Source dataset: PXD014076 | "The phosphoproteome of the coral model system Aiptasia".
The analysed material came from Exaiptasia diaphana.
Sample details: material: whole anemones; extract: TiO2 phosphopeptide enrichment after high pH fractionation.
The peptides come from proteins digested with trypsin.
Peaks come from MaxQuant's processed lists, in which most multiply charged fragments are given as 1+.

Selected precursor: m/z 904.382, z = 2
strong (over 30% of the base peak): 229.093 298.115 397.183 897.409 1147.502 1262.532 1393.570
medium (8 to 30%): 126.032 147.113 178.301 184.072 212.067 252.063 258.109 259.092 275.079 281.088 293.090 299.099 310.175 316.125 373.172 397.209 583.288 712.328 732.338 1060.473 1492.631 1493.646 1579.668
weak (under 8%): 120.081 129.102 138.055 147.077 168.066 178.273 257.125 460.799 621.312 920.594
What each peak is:
| m/z | ion |
|---|---|
| 1393.570 | y11 |
| 298.115 | b3-H2O |
| 1262.532 | y10 |
| 897.409 | y7 |
| 229.093 | b2 |
| 1147.502 | y9 |
| 397.183 | b4-H2O |
| 583.288 | y4 |
| 1060.473 | y8 |
| 1579.668 | y13 |
| 316.125 | b3 |
| 1493.646 | y12 iso1 |
| 258.109 | int(QE) |
| 397.209 | y3 |
| 212.067 | b2-NH3 |
| 712.328 | y5 |
| 299.099 | b3-NH3 |
| 310.175 | y2 |
| 1492.631 | y12 |
| 147.113 | y1 |
| 129.102 | y1-H2O |
Sequence: NNSVMDSYGQEWSYK
Probability: 0.99
PTMs: none
Chemical formula: C78H110N20O28S
Calculated mass: 1806.7519 Da
Matched intensity: 78%
Bonds covered: 12 of 14
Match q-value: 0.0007
Neutral mass: 1806.749 Da